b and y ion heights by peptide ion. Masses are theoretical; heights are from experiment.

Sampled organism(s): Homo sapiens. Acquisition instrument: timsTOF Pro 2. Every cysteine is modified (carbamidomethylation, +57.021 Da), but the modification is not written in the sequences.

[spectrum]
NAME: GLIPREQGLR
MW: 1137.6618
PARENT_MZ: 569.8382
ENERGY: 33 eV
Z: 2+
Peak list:
- 473.283 : 569 "y4"
- 537.351 : 259 "b5"
- 602.326 : 811 "y5"
- 666.393 : 362 "b6"
- 794.452 : 466 "b7"
- 851.473 : 621 "b8"
- 855.480 : 1000 "y7"
- 964.557 : 466 "b9"

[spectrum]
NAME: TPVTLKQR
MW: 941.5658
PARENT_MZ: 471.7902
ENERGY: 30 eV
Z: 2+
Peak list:
- 298.176 : 191 "b3"
- 303.178 : 165 "y2"
- 399.224 : 210 "b4"
- 431.272 : 453 "y3"
- 512.308 : 139 "b5"
- 544.357 : 333 "y4"
- 645.404 : 1000 "y5"
- 744.473 : 674 "y6"
- 841.525 : 116 "y7"

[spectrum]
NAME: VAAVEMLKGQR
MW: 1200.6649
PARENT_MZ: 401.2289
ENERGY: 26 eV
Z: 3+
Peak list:
- 360.199 : 438 "y3"
- 366.713 : 833 "y6++"
- 488.294 : 1000 "y4"
- 516.287 : 88 "y9++"
- 551.805 : 702 "y10++"
- 601.378 : 438 "y5"
- 732.419 : 412 "y6"
- 842.480 : 88 "b8"
- 861.461 : 175 "y7"
- 960.530 : 342 "y8"

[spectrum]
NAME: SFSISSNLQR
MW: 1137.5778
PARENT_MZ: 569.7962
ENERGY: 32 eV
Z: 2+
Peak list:
- 303.178 : 765 "y2"
- 322.140 : 629 "b3"
- 416.262 : 174 "y3"
- 522.256 : 394 "b5"
- 530.305 : 515 "y4"
- 617.337 : 295 "y5"
- 704.369 : 1000 "y6"
- 817.453 : 167 "y7"
- 904.485 : 432 "y8"
- 1051.553 : 76 "y9"

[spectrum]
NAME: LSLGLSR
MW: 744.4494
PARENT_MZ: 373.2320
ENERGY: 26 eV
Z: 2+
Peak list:
- 262.151 : 1000 "y2"
- 371.229 : 288 "b4"
- 375.235 : 973 "y3"
- 432.257 : 671 "y4"
- 545.341 : 603 "y5"
- 632.373 : 973 "y6"

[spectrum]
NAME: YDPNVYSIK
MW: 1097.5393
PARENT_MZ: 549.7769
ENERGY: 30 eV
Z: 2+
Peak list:
- 260.197 : 447 "y2"
- 279.098 : 1000 "b2"
- 347.229 : 623 "y3"
- 510.292 : 903 "y4"
- 589.262 : 351 "b5"
- 609.361 : 535 "y5"
- 723.404 : 412 "y6"
- 820.456 : 579 "y7"
- 935.483 : 96 "y8"
- 952.441 : 88 "b8"

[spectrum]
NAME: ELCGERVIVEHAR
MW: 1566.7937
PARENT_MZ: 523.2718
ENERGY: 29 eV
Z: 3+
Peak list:
- 383.215 : 182 "y3"
- 490.293 : 371 "y8++"
- 512.258 : 197 "y4"
- 554.815 : 356 "y9++"
- 583.325 : 1000 "y10++"
- 611.326 : 159 "y5"
- 663.341 : 439 "y11++"
- 719.883 : 205 "y12++"
- 724.410 : 182 "y6"

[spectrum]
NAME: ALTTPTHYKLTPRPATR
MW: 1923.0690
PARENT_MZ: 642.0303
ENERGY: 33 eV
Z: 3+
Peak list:
- 286.176 : 629 "b3"
- 399.733 : 787 "y7++"
- 484.277 : 315 "b5"
- 520.322 : 292 "y9++"
- 601.854 : 494 "y10++"
- 670.383 : 292 "y11++"
- 697.410 : 427 "y6"
- 720.907 : 551 "y12++"
- 769.434 : 1000 "y13++"
- 798.458 : 393 "y7"
- 819.957 : 540 "y14++"
- 824.962 : 112 "b15++"
- 870.481 : 551 "y15++"
- 927.023 : 124 "y16++"
- 1039.637 : 551 "y9"
- 1202.700 : 259 "y10"
- 1440.807 : 124 "y12"

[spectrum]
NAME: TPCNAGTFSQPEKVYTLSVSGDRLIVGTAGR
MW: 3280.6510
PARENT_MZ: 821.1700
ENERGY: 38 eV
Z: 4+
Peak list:
- 471.796 : 318 "y9++"
- 473.181 : 290 "b4"
- 529.309 : 271 "y10++"
- 544.218 : 215 "b5"
- 557.820 : 187 "y11++"
- 560.315 : 93 "y6"
- 601.336 : 495 "y12++"
- 650.870 : 103 "y13++"
- 694.386 : 215 "y14++"
- 709.822 : 393 "b13++"
- 750.928 : 206 "y15++"
- 759.356 : 514 "b14++"
- 786.483 : 122 "y8"
- 801.452 : 196 "y16++"
- 849.356 : 206 "b8"
- 882.984 : 1000 "y17++"
- 932.518 : 336 "y18++"
- 936.388 : 402 "b9"
- 942.584 : 196 "y9"
- 996.565 : 103 "y19++"
- 1061.087 : 346 "y20++"
- 1064.447 : 234 "b10"
- 1109.613 : 93 "y21++"
- 1173.642 : 93 "y22++"
- 1290.542 : 112 "b12"

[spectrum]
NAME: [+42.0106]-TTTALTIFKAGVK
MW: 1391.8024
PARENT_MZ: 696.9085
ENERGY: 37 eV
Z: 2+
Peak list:
- 303.203 : 99 "y3"
- 374.240 : 198 "y4"
- 417.198 : 108 "b4"
- 502.335 : 567 "y5"
- 530.282 : 90 "b5"
- 631.330 : 99 "b6"
- 649.403 : 1000 "y6"
- 744.414 : 585 "b7"
- 762.487 : 378 "y7"
- 891.482 : 90 "b8"

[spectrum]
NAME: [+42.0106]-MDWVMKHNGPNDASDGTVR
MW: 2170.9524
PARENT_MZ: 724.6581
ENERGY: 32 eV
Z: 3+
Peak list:
- 274.187 : 667 "y2"
- 289.085 : 849 "b2"
- 432.257 : 303 "y4"
- 475.165 : 712 "b3"
- 516.241 : 864 "y10++"
- 542.739 : 667 "b8++"
- 544.752 : 742 "y11++"
- 547.283 : 333 "y5"
- 574.233 : 939 "b4"
- 634.315 : 773 "y6"
- 670.303 : 364 "y13++"
- 705.273 : 151 "b5"
- 705.353 : 227 "y7"
- 734.350 : 379 "y14++"
- 769.829 : 682 "b13++"
- 799.871 : 1000 "y15++"
- 820.380 : 470 "y8"
- 849.405 : 712 "y16++"
- 870.859 : 424 "b15++"
- 934.422 : 318 "y9"
- 942.445 : 439 "y17++"
- 999.958 : 939 "y18++"
- 1031.475 : 409 "y10"
- 1084.470 : 636 "b8"
- 1088.497 : 849 "y11"
- 1141.492 : 515 "b9"
- 1202.540 : 151 "y12"
- 1467.693 : 333 "y14"

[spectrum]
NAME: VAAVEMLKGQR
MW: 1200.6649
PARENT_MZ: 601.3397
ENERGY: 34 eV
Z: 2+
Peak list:
- 242.150 : 523 "b3"
- 341.218 : 136 "b4"
- 360.199 : 398 "y3"
- 488.294 : 1000 "y4"
- 601.301 : 148 "b6"
- 601.378 : 682 "y5"
- 714.385 : 398 "b7"
- 732.419 : 114 "y6"
- 861.461 : 784 "y7"
- 960.530 : 364 "y8"
- 1031.567 : 591 "y9"
- 1102.604 : 136 "y10"